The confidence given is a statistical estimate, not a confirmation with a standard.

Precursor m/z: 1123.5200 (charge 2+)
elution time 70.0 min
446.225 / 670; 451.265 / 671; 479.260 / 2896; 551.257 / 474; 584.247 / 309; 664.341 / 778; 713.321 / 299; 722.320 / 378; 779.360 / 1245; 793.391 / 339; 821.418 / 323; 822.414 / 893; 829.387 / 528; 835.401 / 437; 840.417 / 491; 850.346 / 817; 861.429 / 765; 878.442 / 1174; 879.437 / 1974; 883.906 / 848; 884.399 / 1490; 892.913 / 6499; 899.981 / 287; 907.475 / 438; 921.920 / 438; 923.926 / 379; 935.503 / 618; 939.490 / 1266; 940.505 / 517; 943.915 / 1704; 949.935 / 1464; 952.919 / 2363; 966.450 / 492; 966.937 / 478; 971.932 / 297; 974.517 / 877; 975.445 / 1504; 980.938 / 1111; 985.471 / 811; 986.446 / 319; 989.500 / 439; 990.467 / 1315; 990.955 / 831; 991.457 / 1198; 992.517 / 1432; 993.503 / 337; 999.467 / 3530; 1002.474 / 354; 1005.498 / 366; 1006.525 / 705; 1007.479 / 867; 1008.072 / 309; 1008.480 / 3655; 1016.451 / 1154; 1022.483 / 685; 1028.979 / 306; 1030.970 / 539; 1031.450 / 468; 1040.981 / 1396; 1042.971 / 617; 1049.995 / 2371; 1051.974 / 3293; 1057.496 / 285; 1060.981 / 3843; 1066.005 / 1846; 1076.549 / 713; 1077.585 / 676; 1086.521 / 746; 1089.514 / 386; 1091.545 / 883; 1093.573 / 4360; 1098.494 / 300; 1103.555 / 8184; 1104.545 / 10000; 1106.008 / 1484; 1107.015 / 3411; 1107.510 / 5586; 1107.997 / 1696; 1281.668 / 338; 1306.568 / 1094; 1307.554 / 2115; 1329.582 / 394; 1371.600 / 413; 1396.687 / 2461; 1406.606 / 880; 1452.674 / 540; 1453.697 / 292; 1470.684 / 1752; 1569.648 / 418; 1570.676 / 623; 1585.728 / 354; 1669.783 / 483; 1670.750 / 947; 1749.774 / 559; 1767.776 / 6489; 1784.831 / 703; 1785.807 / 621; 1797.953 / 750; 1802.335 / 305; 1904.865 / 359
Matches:
1. DLIHPTYVGREDSWDGGVTE, probability 0.99
Precursor error: -1.5 ppm
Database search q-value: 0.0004
Order not fixed by the main ion series: T6-Y7, G9-E11, S13-W14
Peaks accounted for:
ion	m/z
y8+	850.346
y12+	1307.554
y13+ +V	1406.606
y15+ +TY	1670.750
y16+ +P	1767.776
y16++	884.399
y17+ +H	1904.865
y17++	952.919
y19++ +LI	1066.005
b4+	479.260
b7+ +PTY	840.417
b8+ +V	939.490
b11+ +GRE	1281.668
b12+ +D	1396.687
b14+ +SW	1669.783
b14++	835.401
b15+ +D	1784.831
b15++	892.913
b17++ +GG	949.935
b18++ +V	999.467
b19++ +T	1049.995
y16-H2O+	1749.774
y17-H2O++	943.915
y19-NH3++	1057.496
b7-H2O+	822.414
b15-H2O++	883.906
b18-H2O++	990.467
b18-NH3++	990.955
b19-H2O++	1040.981
a4+	451.265
b18-NH3++ isotope	991.457

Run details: The proteins underwent trypsin digestion. Setup: LTQ Orbitrap Velos, CID.